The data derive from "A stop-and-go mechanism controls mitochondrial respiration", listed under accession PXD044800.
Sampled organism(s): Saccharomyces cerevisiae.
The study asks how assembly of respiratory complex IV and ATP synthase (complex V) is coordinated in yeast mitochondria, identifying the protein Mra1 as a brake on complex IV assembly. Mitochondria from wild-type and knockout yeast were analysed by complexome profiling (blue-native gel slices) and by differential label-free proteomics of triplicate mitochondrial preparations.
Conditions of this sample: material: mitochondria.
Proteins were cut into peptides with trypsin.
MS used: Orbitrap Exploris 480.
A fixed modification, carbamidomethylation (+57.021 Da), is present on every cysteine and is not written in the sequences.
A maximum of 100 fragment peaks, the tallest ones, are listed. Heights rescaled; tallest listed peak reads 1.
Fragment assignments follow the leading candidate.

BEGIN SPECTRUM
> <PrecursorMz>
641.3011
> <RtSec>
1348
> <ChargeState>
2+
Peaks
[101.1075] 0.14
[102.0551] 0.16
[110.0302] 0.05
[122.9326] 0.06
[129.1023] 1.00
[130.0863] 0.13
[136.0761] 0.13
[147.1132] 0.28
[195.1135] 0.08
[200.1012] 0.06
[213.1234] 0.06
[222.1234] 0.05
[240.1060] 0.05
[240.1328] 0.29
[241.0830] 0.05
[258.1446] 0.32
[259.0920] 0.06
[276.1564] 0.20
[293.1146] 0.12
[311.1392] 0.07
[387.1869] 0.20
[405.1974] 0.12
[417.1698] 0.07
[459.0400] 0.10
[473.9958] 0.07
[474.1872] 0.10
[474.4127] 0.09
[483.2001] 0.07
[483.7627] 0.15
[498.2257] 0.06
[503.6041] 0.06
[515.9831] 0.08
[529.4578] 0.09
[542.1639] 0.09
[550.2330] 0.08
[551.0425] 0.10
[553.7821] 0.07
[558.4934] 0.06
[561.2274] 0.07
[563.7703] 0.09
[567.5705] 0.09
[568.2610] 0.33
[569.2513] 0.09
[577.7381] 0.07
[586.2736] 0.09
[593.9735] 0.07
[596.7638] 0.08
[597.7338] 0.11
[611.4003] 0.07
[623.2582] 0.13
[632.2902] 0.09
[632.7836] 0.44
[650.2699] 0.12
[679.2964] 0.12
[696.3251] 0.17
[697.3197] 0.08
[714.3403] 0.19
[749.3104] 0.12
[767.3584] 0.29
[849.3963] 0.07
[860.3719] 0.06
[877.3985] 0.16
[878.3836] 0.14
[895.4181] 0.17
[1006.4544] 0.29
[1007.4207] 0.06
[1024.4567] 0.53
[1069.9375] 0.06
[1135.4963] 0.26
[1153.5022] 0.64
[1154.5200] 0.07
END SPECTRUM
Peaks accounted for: [(147.1132, "y1"), (276.1564, "y2"), (405.1974, "y3"), (568.2610, "y4"), (696.3251, "y5"), (767.3584, "y6"), (895.4181, "y7"), (1024.4567, "y8"), (1153.5022, "y9"), (258.1446, "b2"), (387.1869, "b3"), (586.2736, "b5"), (714.3403, "b6"), (877.3985, "b7"), (1006.4544, "b8"), (1135.4963, "b9"), (129.1023, "y1-H2O"), (130.0863, "y1-NH3"), (679.2964, "y5-NH3"), (878.3836, "y7-NH3"), (1007.4207, "y8-NH3"), (240.1328, "b2-H2O"), (498.2257, "b4-NH3"), (569.2513, "b5-NH3"), (697.3197, "b6-NH3"), (860.3719, "b7-NH3"), (101.1075, "a1"), (632.2902, "p-H2O 2+"), (632.7836, "p-NH3 2+"), (200.1012, "int. QA"), (241.0830, "int. EE-H2O"), (259.0920, "int. EE"), (293.1146, "int. YE"), (102.0551, "immonium E"), (136.0761, "immonium Y")]
Peptide call: KEEQAQYEEK
P(correct): 99%
Could also be: nothing close
Chemical formula: C54H84N14O22
Error: -0.6 ppm
Explained intensity: 72%